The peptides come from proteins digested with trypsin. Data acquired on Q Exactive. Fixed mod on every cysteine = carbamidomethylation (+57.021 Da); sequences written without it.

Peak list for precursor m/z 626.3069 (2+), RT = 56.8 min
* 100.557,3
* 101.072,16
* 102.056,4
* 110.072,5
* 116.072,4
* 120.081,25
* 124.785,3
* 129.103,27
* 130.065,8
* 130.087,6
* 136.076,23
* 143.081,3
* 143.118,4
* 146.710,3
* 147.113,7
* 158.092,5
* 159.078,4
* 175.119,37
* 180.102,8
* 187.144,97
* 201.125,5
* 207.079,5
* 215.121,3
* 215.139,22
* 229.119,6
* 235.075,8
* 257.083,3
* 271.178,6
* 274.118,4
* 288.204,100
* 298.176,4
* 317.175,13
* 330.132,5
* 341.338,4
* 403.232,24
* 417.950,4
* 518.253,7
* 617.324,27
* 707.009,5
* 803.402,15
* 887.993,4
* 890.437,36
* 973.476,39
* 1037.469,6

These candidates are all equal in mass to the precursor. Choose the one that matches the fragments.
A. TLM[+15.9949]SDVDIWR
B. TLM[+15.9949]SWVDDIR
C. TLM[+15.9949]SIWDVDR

TLM[+15.9949]SWVDDIR, labeled B. Matched b and y ions by option: 5 for A, 9 for B and 5 for C.

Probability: 0.99
Marked peaks: 288.204 y2, 187.144 a2, 973.476 y8-64, 175.119 y1, 890.437 y7, 617.324 y5, 403.232 y3, 215.139 b2, 803.402 y6, 235.075 internal M[+15.9949]S, 518.253 y4, 229.119 internal DI, 271.178 y2-17, 1037.469 y8, 207.079 internal M[+15.9949]S-28, 201.125 internal DI-28, 158.092 y1-17, 298.176 b3-64, 274.118 internal SW